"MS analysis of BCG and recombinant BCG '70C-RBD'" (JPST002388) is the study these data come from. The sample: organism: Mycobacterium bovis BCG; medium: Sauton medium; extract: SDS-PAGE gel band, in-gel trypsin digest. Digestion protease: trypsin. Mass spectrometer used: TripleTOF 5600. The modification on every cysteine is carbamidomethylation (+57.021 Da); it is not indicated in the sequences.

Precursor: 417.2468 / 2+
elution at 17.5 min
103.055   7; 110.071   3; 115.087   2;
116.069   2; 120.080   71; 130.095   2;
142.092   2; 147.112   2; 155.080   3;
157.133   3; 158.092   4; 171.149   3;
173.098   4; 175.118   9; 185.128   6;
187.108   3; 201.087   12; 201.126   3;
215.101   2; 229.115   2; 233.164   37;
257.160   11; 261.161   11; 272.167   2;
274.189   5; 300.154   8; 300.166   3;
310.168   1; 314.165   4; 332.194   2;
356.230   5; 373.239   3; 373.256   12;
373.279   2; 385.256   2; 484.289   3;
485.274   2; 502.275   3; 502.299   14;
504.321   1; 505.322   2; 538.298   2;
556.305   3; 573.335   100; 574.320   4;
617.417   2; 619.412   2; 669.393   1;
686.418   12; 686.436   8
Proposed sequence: FLAEVVR
Assignment confidence: very high, 99%
Molecular formula: C39H64N10O10
Mass error: -2.0 ppm
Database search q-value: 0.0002
Precursor neutral mass: 832.479 Da
Order taken from the database: none
Fragment ions: 120.080 imm F; 157.133 int(LA-CO); 158.092 y1-NH3; 175.118 y1; 185.128 int(LA); 201.087 int(AE); 201.126 int(EV-CO); 229.115 int(EV); 233.164 a2; 257.160 y2-NH3; 261.161 b2; 274.189 y2; 300.154 int(AEV); 314.165 int(LAE); 332.194 b3; 356.230 y3-NH3; 373.256 y3; 484.289 y4-H2O; 485.274 y4-NH3; 502.299 y4; 556.305 y5-NH3; 573.335 y5; 669.393 y6-NH3; 686.418 y6